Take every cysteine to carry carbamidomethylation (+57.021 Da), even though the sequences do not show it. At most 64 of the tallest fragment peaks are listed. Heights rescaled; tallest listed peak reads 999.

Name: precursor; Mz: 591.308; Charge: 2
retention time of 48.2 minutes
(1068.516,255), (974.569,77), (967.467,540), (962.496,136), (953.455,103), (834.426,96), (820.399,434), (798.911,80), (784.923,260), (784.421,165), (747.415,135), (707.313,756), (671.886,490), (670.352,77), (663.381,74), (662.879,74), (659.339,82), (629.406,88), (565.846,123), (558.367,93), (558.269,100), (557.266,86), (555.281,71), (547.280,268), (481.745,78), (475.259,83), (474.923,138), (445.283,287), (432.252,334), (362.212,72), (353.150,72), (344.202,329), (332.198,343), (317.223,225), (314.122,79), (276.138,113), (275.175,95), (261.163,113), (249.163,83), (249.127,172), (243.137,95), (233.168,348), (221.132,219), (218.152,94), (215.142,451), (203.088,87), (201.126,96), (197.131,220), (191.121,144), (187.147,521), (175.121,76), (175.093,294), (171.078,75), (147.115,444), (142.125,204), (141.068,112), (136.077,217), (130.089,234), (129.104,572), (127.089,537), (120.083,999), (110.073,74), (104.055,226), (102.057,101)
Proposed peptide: ITFICN(+0.98)DGLK, firm, 99%
Modifications: deamidation on N6 | Theoretical neutral mass: 1180.5798 Da | Matched intensity: 55% | Bond coverage: 8 of 9 | Measured neutral mass: 1180.601 Da | Residues the ladder does not order: G8-L9
Marked peaks:
* 120.083 = immonium F
* 129.104 = y1-H2O
* 130.089 = y1-NH3
* 147.115 = y1
* 187.147 = a2
* 197.131 = b2-H2O
* 215.142 = b2
* 221.132 = int TF-CO
* 233.168 = int FI-CO
* 249.127 = int TF
* 261.163 = int FI
* 317.223 = y3
* 344.202 = b3-H2O
* 362.212 = b3
* 432.252 = y4
* 547.280 = y5
* 707.313 = y6
* 820.399 = y7
* 967.467 = y8
* 1068.516 = y9

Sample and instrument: The peptides come from proteins digested with trypsin. Instrument = Q Exactive HF-X; fragmentation = HCD.